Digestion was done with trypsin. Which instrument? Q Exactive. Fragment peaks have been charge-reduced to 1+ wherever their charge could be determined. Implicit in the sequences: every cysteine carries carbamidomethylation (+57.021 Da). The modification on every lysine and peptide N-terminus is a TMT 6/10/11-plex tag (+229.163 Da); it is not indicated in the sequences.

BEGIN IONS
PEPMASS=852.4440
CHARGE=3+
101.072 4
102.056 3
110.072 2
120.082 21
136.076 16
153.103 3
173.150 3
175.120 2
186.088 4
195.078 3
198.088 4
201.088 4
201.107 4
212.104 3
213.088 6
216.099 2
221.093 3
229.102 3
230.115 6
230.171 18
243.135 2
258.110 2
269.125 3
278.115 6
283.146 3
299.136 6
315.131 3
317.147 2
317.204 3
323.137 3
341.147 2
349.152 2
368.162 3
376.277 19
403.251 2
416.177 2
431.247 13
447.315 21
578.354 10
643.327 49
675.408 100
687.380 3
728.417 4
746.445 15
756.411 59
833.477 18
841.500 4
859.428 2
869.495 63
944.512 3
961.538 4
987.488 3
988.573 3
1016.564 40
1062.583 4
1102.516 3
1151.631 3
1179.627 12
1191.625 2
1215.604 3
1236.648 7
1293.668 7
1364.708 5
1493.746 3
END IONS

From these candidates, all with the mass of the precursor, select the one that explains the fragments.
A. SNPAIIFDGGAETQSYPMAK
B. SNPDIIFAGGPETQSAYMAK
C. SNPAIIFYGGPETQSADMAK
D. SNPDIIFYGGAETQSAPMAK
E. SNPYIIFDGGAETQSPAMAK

SNPDIIFYGGAETQSAPMAK, candidate D.

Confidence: near certain, 99%
Fragment ions:
376.28 y1
447.32 y2
578.35 y3
675.41 y4
746.45 y5
833.48 y6
961.54 y7
1062.58 y8
1191.63 y9
317.20 b1
431.25 b2
643.33 b4
756.41 b5
869.50 b6
1016.56 b7
1179.63 b8
1236.65 b9
1293.67 b10
1364.71 b11
1493.75 b12
944.51 y7-NH3
403.25 a2
728.42 a5
841.50 a6
988.57 a7
1151.63 a8
186.09 GGA internal
198.09 QS-H2O internal
201.09 AE internal
201.11 PM-CO internal
212.10 NP internal
213.09 PD internal
216.10 QS internal
221.09 YG internal
229.10 PM internal
230.12 TQ internal
258.11 GAE internal
278.12 YGG internal
299.14 TQS-H2O internal
315.13 GGAE internal
317.15 TQS internal
349.15 YGGA internal
368.16 FYG internal
101.07 imm Q
102.06 imm E
120.08 imm F
136.08 imm Y
230.17 intact tag